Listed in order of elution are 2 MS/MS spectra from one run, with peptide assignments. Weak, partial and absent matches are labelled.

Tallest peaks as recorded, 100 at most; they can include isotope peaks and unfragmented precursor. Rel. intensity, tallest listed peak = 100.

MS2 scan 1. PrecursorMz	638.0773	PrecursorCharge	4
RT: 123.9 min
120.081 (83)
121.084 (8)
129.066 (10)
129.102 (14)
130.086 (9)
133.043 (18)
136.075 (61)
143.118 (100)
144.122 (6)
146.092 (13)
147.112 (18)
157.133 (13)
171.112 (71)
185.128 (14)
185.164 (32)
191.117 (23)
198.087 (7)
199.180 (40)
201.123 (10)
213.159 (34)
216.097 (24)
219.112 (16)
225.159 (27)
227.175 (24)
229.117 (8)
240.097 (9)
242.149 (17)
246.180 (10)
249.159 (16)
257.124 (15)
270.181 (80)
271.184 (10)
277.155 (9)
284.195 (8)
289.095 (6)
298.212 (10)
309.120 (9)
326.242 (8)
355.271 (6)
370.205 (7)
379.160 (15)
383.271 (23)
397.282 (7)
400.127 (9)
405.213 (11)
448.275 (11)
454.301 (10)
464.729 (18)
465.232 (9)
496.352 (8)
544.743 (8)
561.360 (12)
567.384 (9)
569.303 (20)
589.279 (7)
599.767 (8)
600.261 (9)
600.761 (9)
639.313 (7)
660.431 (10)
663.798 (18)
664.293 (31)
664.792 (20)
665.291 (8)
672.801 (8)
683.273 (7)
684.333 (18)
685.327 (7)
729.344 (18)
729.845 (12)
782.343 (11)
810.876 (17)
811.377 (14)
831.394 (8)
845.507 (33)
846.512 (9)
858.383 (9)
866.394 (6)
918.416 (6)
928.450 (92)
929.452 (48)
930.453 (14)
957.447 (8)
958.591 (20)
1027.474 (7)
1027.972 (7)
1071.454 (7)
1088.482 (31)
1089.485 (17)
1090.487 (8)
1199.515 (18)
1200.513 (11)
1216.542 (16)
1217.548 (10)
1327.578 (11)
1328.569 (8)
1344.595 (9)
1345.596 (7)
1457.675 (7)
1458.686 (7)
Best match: GLVLIAFSQYLQQC[+57.0215]PFDEH[+57.0215]VK
P(correct): 0.65
Alternative assignments: GLVLIAFSQYLQQC[+57.0215]PFDE[+57.0215]HVK (0.05)
The fragments leave the site open.
Neutral mass: 2548.280 Da
Annotated peaks (top candidate): Imm-F at 120.08; Imm-F isotope at 121.08; y1-H2O at 129.10; y1-NH3 at 130.09; Imm-C(cam) at 133.04; Imm-Y at 136.08; a2 at 143.12; a2 isotope at 144.12; y1 at 147.11; IA-CO internal at 157.13; b2 at 171.11; IA internal at 185.13; LV-CO internal at 185.16; AF-CO internal at 191.12; SQ-H2O internal at 198.09; LI-CO internal at 199.18; LV internal at 213.16; SQ internal at 216.10; AF internal at 219.11; LI internal at 227.18; LQ internal at 242.15; y2 at 246.18; YL-CO internal at 249.16; QQ internal at 257.12; b3 at 270.18; b3 isotope at 271.18; YL internal at 277.16; QC[+57.0215] internal at 289.10; LIA internal at 298.21; LVL internal at 326.24; LQQ internal at 370.21; SQY internal at 379.16; VLIA internal at 397.28; QYL internal at 405.21; y7++ at 464.73; y7++ isotope at 465.23; b5 at 496.35; y8++ at 544.74; b6 at 567.38; y4 at 569.30; y9-H2O++ at 599.77; y9-NH3++ at 600.26; y9-NH3++ isotope at 600.76; y10-H2O++ at 663.80; y10-NH3++ at 664.29; y10-NH3++ isotope at 664.79; y10-NH3++ 2nd isotope at 665.29; y10++ at 672.80; PFDEH[+57.0215] internal at 683.27; y5 at 684.33; y11++ at 729.34; y11++ isotope at 729.85; PFDEH[+57.0215]V internal at 782.34; y12++ at 810.88; y12++ isotope at 811.38; y6 at 831.39; y13-NH3++ at 866.39; y14++ at 918.42; y7 at 928.45; y7 isotope at 929.45; y7 2nd isotope at 930.45; y16++ at 1027.47; y16++ isotope at 1027.97; y8-NH3 at 1071.45; y8 at 1088.48; y8 isotope at 1089.49; y8 2nd isotope at 1090.49; y9-NH3 at 1199.52; y9-NH3 isotope at 1200.51; y9 at 1216.54; y9 isotope at 1217.55; y10-NH3 at 1327.58; y10 at 1344.60; y10 isotope at 1345.60; y11 at 1457.68; y11 isotope at 1458.69

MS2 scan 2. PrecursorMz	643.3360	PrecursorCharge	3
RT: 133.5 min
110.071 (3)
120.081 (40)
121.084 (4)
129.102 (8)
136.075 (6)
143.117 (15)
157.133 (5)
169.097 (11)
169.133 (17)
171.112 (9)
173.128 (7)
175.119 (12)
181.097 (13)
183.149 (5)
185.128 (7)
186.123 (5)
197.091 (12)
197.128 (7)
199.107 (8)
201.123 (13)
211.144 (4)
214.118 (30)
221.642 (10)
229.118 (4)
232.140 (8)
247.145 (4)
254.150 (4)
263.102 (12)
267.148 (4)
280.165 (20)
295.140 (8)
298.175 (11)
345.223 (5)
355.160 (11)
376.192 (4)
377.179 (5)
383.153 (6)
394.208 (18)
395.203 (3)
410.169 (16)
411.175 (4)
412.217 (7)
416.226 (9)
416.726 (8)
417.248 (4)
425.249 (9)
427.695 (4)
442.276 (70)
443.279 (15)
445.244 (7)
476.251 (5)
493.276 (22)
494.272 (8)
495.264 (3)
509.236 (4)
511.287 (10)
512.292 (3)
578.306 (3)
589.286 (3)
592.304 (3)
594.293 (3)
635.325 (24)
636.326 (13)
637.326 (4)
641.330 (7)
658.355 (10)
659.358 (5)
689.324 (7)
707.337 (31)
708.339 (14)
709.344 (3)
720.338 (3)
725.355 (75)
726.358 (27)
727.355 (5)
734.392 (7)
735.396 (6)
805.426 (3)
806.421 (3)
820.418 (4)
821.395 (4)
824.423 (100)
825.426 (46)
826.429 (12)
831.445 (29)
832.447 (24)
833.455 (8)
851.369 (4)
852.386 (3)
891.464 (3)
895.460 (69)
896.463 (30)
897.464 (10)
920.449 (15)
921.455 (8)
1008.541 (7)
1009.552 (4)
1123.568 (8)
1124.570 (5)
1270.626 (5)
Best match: VNPTVFFDIAVD[-18.0106]GEPLGR
P(correct): 0.80
Alternative assignments: VNPTVFFDIAVDGE[-18.0106]PLGR (0.10)
The fragments leave the site open.
Taxon: Homo sapiens; Neutral mass: 1926.986 Da
Annotated peaks (top candidate): Imm-F at 120.08; Imm-F isotope at 121.08; AV-CO internal at 143.12; IA-CO internal at 157.13; AV internal at 171.11; TV-CO internal at 173.13; y1 at 175.12; PT-H2O internal at 181.10; PL-CO internal at 183.15; IA internal at 185.13; a2 at 186.12; b2-NH3 at 197.09; PT internal at 199.11; TV internal at 201.12; PL internal at 211.14; b2 at 214.12; y4++ at 221.64; DI internal at 229.12; y2 at 232.14; VF internal at 247.15; FD internal at 263.10; FF-CO internal at 267.15; PTV-H2O internal at 280.17; FF internal at 295.14; PTV internal at 298.18; y3 at 345.22; VD[-18.0106]GE internal at 383.15; b4-H2O at 394.21; FFD internal at 410.17; FFD internal isotope at 411.18; b4 at 412.22; y4-NH3 at 425.25; y4 at 442.28; y4 isotope at 443.28; PTVF internal at 445.24; b5-H2O at 493.28; VFFD internal at 509.24; b5 at 511.29; b5 isotope at 512.29; b6-NH3 at 641.33; b6 at 658.36; b6 isotope at 659.36; PTVFFD internal at 707.34; PTVFFD internal isotope at 708.34; PTVFFD internal 2nd isotope at 709.34; y7 at 725.36; y7 isotope at 726.36; b7 at 805.43; y8 at 824.42; y8 isotope at 825.43; y8 2nd isotope at 826.43; y9 at 895.46; y9 isotope at 896.46; y9 2nd isotope at 897.46; b8 at 920.45; b8 isotope at 921.46; y10 at 1008.54; y10 isotope at 1009.55; y11 at 1123.57; y11 isotope at 1124.57

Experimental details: The sample was obtained from Homo sapiens. The study asks which proteins glioblastoma cells secrete under hypoxia in a PERK-dependent way. Conditioned serum-free media from LN308 cells were collected after 72 h under hypoxia or normoxia, with or without the PERK inhibitor GSK2606414, and analysed by label-free shotgun proteomics. Conditions of this sample: strain: LN308 glioblastoma cell line; material: conditioned medium (secretome); medium: serum-free DMEM; extract: ethanol-precipitated proteins, tryptic digest. Peptides were generated by digestion with trypsin. Instrument: Q Exactive (fragmentation by HCD).